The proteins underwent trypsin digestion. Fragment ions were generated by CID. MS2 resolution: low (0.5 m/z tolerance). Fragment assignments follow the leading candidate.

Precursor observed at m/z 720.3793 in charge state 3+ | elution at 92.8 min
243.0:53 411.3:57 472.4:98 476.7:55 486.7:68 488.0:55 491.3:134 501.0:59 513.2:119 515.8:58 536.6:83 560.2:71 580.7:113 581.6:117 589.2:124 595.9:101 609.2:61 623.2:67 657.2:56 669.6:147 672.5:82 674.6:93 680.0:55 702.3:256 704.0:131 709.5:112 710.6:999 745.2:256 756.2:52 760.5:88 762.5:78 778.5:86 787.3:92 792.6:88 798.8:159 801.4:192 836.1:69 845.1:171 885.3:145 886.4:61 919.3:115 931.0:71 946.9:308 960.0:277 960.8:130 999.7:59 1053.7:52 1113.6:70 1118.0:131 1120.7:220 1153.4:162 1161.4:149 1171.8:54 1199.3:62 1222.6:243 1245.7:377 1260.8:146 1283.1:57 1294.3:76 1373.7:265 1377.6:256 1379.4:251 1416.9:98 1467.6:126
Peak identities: {"672.5": "y6", "501.0": "y9++ +NDV", "931.0": "y16++", "999.7": "b8", "801.4": "b13++", "411.3": "b3-NH3", "1245.7": "a10", "580.7": "y10++ or b9++"}
ID: (+57.02)-IEKELETVC(+57.02)NDVLALLDK [30%]
Measured neutral mass: 2158.116 Da